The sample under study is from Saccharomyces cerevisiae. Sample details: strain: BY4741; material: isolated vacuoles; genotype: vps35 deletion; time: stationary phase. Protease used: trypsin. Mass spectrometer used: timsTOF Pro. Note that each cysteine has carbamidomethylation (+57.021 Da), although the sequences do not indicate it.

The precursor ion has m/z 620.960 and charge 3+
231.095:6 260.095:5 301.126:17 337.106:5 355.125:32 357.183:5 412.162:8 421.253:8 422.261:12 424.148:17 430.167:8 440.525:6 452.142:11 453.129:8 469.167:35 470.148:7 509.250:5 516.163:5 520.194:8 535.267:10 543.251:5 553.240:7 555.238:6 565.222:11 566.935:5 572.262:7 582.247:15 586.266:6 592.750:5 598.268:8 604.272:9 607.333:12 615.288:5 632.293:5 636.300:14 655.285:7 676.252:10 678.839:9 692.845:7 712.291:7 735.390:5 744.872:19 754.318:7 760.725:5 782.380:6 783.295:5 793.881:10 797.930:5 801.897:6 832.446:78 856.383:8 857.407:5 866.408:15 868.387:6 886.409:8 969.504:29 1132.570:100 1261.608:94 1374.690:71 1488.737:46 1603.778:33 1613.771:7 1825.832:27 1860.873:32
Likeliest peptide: EENNLEYHPQWFVR 99%
Chemical formula: C85H117N23O25
Intensity explained: 65%
Cleavages seen: 11 of 13
Protein match: Oxysterol-binding protein homolog 2 (OSH2, Q12451)
Order not shown by the fragments: F12-R14
Marked peaks:
231.095 6 a2
260.095 5 ?
301.126 17 int. YH
337.106 5 ?
355.125 32 b3-H2O
357.183 5 ?
412.162 8 ?
421.253 8 y3
422.261 12 ?
424.148 17 ?
430.167 8 ?
440.525 6 ?
452.142 11 ?
453.129 8 ?
469.167 35 b4-H2O
470.148 7 b4-NH3
509.250 5 ?
516.163 5 ?
520.194 8 ?
535.267 10 ?
543.251 5 int. LEYH
553.240 7 ?
555.238 6 ?
565.222 11 ?
566.935 5 ?
572.262 7 ?
582.247 15 b5-H2O
586.266 6 ?
592.750 5 ?
598.268 8 ?
604.272 9 ?
607.333 12 y4
615.288 5 precursor-NH3+++
632.293 5 ?
636.300 14 ?
655.285 7 ?
676.252 10 ?
678.839 9 y10-H2O++
692.845 7 ?
712.291 7 ?
735.390 5 y5
744.872 19 y11++
754.318 7 ?
760.725 5 ?
782.380 6 ?
783.295 5 ?
793.881 10 ?
797.930 5 ?
801.897 6 y12++
832.446 78 y6
856.383 8 ?
857.407 5 y13-H2O++
866.408 15 y13++
868.387 6 ?
886.409 8 ?
969.504 29 y7
1132.570 100 y8
1261.608 94 y9
1374.690 71 y10
1488.737 46 y11
1603.778 33 ?
1613.771 7 ?
1825.832 27 ?
1860.873 32 precursor